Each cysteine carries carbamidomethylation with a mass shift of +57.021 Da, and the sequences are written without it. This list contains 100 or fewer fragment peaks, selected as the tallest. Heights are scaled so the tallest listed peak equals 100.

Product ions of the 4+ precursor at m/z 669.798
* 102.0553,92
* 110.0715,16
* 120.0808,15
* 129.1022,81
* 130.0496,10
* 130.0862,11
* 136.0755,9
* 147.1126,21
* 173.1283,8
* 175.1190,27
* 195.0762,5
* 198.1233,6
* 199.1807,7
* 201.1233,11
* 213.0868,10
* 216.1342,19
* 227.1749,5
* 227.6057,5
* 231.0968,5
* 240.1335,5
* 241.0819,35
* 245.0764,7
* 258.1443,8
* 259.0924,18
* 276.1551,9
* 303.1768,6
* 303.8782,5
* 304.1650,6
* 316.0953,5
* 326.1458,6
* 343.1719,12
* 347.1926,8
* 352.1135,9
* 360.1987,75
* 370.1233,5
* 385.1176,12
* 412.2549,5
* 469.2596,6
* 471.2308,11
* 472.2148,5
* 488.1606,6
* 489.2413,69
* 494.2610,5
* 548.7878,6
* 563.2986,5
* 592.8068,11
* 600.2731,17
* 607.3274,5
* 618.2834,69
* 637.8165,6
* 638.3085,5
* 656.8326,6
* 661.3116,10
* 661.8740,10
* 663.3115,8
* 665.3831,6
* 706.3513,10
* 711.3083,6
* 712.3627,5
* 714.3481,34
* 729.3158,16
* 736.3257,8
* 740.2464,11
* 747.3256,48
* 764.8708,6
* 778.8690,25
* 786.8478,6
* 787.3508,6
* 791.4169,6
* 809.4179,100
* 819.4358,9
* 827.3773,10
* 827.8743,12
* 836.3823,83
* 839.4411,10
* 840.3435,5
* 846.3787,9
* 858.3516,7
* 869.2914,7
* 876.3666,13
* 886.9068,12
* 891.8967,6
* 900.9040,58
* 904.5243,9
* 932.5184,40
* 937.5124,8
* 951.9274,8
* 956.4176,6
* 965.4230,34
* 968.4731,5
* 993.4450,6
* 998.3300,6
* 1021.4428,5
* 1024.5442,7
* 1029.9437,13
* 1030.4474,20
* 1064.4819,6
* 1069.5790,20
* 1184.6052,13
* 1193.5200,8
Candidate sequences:
1) VTSFRDLIHDQDEDEEEEEGQR	almost certain
Mods: none
Elemental formula: C109H166N32O47
Monoisotopic mass: 2675.1583 Da
Intensity explained: 64%
Bonds covered: 17 of 21
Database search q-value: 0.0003
Observed mass: 2675.163 Da
Annotation: immonium E = 102.06 | immonium H = 110.07 | immonium F = 120.08 | a2 = 173.13 | y1 = 175.12 | int LI-CO = 199.18 | b2 = 201.12 | int LI = 227.17 | int EE-CO = 231.10 | int EE-H2O = 241.08 | int DE = 245.08 | int EE = 259.09 | y2 = 303.18 | y3-NH3 = 343.17 | y3 = 360.20 | y4-H2O = 471.23 | y4-NH3 = 472.21 | int DQDE = 488.16 | y4 = 489.24 | b10++ = 592.81 | y5-H2O = 600.27 | y5 = 618.28 | b11++ = 656.83 | b6 = 706.35 | b12++ = 714.35 | y6-H2O = 729.32 | y6 = 747.33 | b13++ = 778.87 | b7 = 819.44 | b14-H2O++ = 827.38 | b14-NH3++ = 827.87 | b14++ = 836.38 | y7-H2O = 858.35 | y7 = 876.37 | b15-H2O++ = 891.90 | b15++ = 900.90 | a8 = 904.52 | b8 = 932.52 | b16-H2O++ = 956.42 | b16++ = 965.42 | b17++ = 1029.94 | b17++ M+1 = 1030.45 | b9 = 1069.58 | b10 = 1184.61

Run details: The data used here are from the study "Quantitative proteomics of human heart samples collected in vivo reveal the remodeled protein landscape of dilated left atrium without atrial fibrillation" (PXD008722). Species sampled: Homo sapiens. Recorded for this sample: material: right atrium biopsy; clinical group: mitral valve regurgitation; fraction: 6. Proteolysis was carried out with trypsin. Recorded with HCD fragmentation (instrument: Q Exactive).